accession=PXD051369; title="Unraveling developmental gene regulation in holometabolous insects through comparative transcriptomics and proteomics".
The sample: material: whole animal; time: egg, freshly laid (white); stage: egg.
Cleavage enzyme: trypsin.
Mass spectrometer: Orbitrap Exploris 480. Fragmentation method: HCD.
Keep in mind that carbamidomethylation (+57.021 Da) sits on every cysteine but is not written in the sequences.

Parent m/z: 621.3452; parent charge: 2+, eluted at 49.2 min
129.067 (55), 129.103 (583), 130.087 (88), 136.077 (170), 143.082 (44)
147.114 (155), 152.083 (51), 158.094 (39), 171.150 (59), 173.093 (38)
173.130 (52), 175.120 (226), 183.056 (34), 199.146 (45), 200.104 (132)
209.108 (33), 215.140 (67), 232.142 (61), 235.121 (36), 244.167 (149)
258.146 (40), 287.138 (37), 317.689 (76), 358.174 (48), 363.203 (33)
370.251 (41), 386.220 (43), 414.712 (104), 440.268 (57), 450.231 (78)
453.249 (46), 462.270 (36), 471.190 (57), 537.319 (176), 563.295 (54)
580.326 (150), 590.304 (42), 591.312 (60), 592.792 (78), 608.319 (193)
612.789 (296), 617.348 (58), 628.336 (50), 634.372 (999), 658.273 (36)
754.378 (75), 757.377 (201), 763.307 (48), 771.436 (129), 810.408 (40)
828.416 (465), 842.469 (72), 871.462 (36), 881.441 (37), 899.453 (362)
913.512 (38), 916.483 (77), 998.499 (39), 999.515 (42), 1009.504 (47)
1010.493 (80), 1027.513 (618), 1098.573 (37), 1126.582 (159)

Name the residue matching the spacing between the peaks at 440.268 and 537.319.
The interval measures 97.051 and matches proline (P), residue mass 97.053.

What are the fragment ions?
* 175.120 = y1
* 440.268 = y4
* 537.319 = y5
* 634.372 = y6
* 317.689 = y6^2
* 771.436 = y7
* 386.220 = y7^2
* 842.469 = y8
* 913.512 = y9
* 258.146 = b3
* 608.319 = b7
* 158.094 = y1-NH3
* 617.348 = y6-NH3
* 453.249 = b6-H2O
* 590.304 = b7-H2O
* 580.326 = a7
* 287.138 = internal GSAA
* 363.203 = internal PPPA

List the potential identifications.
LGSAAAHPPPPAR (prob. 99%)

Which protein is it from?
Agenet-like domain-containing protein (A0A8R2LVM1), residues 389 to 401 (not unique: other genes encoding it, 5).